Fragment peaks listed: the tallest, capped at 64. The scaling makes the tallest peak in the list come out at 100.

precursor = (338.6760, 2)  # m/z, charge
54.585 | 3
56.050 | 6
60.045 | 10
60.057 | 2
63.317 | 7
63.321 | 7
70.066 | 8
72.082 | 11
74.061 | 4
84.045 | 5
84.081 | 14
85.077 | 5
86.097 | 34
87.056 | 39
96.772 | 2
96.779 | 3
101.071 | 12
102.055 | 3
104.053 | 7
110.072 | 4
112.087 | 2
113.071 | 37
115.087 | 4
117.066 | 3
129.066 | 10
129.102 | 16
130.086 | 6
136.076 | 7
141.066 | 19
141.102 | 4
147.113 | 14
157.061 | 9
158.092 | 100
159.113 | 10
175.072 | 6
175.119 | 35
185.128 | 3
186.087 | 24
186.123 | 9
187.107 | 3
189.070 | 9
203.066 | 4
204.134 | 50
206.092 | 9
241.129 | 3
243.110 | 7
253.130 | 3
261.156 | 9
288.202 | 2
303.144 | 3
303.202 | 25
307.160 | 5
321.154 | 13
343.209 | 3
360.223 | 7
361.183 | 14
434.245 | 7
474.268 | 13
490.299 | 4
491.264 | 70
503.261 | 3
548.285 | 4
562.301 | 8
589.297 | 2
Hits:
- [+57.0215]-GAGMVGK, probability 85%
Modified residues: carbamidomethylation on the N-terminus; Calculated mass: 675.3374 Da; Mass error: +0.1 ppm; Matched intensity: 56%; Residues whose order the peaks leave open: none
Labelled peaks:
72.082,immonium V
84.081,immonium K-NH3
87.056,a1
101.071,internal AG-CO
104.053,immonium M
129.066,internal AG
129.102,y1-H2O
130.086,y1-NH3
147.113,y1
158.092,a2
186.087,b2
186.123,y2-H2O
187.107,y2-NH3
189.070,internal GM
204.134,y2
243.110,b3
303.202,y3
434.245,y4
491.264,y5
562.301,y6

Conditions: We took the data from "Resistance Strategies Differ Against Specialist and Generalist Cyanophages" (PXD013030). The sample: organism: Synechococcus; treatment: cyanophage infection. The digesting enzyme was trypsin. Acquired on Q Exactive with HCD.